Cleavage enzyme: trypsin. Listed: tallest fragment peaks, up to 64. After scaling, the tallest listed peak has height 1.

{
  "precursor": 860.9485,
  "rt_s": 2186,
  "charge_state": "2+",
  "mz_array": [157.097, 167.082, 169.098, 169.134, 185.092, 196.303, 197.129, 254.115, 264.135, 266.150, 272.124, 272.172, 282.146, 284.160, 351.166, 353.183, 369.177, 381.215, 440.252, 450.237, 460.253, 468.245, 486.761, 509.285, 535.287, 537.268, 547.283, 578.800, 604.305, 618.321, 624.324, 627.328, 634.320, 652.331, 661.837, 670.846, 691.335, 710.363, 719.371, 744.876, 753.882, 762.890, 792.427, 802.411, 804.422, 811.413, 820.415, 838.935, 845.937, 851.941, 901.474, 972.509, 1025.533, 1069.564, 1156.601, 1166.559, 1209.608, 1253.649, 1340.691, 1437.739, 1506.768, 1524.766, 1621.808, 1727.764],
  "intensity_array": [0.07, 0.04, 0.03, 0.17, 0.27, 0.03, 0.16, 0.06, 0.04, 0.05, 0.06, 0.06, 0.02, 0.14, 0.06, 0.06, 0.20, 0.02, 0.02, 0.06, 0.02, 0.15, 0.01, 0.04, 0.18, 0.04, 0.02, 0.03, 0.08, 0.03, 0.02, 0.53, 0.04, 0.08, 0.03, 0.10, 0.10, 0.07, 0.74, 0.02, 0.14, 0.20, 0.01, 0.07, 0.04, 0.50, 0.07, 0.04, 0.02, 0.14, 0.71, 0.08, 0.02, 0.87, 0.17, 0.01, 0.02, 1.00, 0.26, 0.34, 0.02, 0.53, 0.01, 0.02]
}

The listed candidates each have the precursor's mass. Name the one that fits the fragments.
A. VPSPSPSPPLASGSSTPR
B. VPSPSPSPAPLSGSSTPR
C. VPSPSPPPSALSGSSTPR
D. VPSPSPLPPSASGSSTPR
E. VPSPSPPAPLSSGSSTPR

VPSPSPSPAPLSGSSTPR, labeled B. b and y ions with a match: 26 for A, 29 for B, 22 for C, 21 for D and 21 for E.

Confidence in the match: confident
Annotated peaks:
  272.172 y2
  460.253 y4
  547.283 y5
  604.305 y6
  691.335 y7
  804.422 y8
  901.474 y9
  972.509 y10
  486.761 y10^2
  1069.564 y11
  535.287 y11^2
  1156.601 y12
  578.800 y12^2
  1253.649 y13
  627.328 y13^2
  1340.691 y14
  670.846 y14^2
  1437.739 y15
  719.371 y15^2
  1524.766 y16
  762.890 y16^2
  1621.808 y17
  811.413 y17^2
  197.129 b2
  284.160 b3
  381.215 b4
  468.245 b5
  652.331 b7
  820.415 b9
  618.321 y13-H2O^2
  661.837 y14-H2O^2
  710.363 y15-H2O^2
  1506.768 y16-H2O
  753.882 y16-H2O^2
  266.150 b3-H2O
  450.237 b5-H2O
  634.320 b7-H2O
  802.411 b9-H2O
  169.134 a2
  440.252 a5
  792.427 a9
  851.941 precursor-H2O^2
  157.097 PS-CO internal
  167.082 PS-H2O internal
  169.098 PA internal
  185.092 PS internal
  254.115 SPS-H2O internal
  264.135 PSP-H2O internal
  272.124 SPS internal
  282.146 PSP internal
  353.183 PSPA internal
  369.177 PSPS internal
  537.268 PSPSPA internal